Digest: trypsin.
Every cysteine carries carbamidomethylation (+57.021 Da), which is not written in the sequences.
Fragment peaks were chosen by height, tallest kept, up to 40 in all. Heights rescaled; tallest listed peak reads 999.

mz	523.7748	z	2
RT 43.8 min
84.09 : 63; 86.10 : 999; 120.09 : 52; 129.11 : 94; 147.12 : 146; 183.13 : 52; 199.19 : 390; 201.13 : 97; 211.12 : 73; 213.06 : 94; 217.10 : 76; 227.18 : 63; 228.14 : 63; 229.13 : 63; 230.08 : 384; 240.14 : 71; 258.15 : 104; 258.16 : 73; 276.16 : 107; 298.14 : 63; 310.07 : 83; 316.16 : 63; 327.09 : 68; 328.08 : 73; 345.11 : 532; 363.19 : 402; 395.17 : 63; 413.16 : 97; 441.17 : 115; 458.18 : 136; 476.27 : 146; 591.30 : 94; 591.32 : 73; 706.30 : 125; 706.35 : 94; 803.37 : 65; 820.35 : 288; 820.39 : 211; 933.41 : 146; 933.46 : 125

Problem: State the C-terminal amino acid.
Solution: Lysine (K).

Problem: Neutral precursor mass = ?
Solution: 1045.535 Da; that is (m/z − 1.00728) times 2.

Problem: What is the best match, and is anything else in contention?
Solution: ILNDDLSEK
Probability correct: 99%
Next best: none found

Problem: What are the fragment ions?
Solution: y(1)+ = 147.12; a(2)+ = 199.19; b(2)+ = 227.18; y(2)-H2O+ = 258.15; y(2)+ = 276.16; internal-DLS-H2O = 298.14; internal-DLS = 316.16; internal-NDD = 345.11; y(3)+ = 363.19; y(4)+ = 476.27; y(5)+ = 591.30; y(6)+ = 706.35; y(7)-NH3+ = 803.37; y(7)+ = 820.35; y(8)+ = 933.46

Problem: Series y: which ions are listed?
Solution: y1, y2, y3, y4, y5, y6, y7 and y8.